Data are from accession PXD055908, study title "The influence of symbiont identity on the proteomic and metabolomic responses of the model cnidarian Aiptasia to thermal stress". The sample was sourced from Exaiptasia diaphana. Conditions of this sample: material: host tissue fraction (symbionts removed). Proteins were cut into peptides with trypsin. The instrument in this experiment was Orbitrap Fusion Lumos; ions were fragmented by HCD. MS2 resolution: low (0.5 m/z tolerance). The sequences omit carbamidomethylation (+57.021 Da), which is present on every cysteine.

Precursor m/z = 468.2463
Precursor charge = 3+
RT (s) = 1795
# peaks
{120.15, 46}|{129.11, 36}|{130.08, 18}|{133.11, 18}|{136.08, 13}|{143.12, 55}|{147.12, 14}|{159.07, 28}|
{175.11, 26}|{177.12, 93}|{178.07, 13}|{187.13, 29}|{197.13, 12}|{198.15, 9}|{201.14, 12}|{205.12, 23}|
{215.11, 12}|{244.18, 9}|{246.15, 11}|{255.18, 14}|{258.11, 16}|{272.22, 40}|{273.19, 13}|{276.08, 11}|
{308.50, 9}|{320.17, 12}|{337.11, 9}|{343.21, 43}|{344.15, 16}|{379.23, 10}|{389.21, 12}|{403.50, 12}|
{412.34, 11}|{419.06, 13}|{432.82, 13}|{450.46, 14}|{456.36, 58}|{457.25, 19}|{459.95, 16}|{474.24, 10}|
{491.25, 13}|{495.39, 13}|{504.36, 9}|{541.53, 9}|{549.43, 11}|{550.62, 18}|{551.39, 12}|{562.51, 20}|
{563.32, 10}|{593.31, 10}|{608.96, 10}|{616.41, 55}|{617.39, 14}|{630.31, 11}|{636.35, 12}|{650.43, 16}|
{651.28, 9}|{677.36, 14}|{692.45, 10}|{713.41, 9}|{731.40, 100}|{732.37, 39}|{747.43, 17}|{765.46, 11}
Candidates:
1. DAVQALKDAGTSAR - almost certain
PTMs: none
Theoretical neutral mass: 1401.7212 Da
Error: -2.9 ppm
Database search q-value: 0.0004
Observed mass: 1401.717 Da
Residues the ladder does not order: D1-A2, V3-Q4, G10-S12
Marked peaks: 187.13 is b2, 175.11 is y1, 562.51 is y6, 459.95 is y9 2+, 258.11 is a3, 677.36 is y7, 495.39 is y10 2+, 491.25 is y5, 403.50 is y8 2+, 246.15 is y2, 608.96 is y12 2+